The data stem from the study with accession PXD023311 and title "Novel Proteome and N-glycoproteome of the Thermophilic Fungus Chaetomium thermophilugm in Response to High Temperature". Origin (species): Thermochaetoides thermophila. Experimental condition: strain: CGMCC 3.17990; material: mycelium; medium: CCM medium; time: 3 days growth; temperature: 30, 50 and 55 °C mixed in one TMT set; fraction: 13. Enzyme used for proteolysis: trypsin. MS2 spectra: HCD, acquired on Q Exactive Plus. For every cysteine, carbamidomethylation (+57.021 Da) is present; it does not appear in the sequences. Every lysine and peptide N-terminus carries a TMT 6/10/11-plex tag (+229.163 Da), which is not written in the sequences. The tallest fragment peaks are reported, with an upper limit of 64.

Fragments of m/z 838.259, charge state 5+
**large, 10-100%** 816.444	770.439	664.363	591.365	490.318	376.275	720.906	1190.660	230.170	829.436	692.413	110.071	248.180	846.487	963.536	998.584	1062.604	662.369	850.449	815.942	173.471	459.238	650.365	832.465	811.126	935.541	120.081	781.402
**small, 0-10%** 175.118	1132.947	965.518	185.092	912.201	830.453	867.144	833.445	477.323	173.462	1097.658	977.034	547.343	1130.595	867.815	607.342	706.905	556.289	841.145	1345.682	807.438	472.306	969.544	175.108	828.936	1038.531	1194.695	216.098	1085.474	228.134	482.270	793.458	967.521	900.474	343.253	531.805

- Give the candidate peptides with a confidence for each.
  - FAVN(deam)STIVQHIVPTSQINKPVATTSEDGTTTNK | 98%

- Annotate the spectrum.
  - 770.439: b12++
- 664.363: b10++
- 591.365: y3
- 490.318: y2
- 376.275: y1
- 720.906: b11++
- 1190.660: b9
- 230.170: cleaved tag
- 692.413: y4
- 110.071: immonium H
- 846.487: b19+++
- 963.536: b7
- 1062.604: b8
- 662.369: b4
- 850.449: b6
- 832.465: y6-H2O
- 935.541: b22+++
- 120.081: immonium F
- 977.034: b16++
- 547.343: b3
- 472.306: y2-H2O
- 216.098: internal-SQ
- 228.134: internal-VQ
- 793.458: y5

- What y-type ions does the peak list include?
  y1, y2, y3, y4 and y5.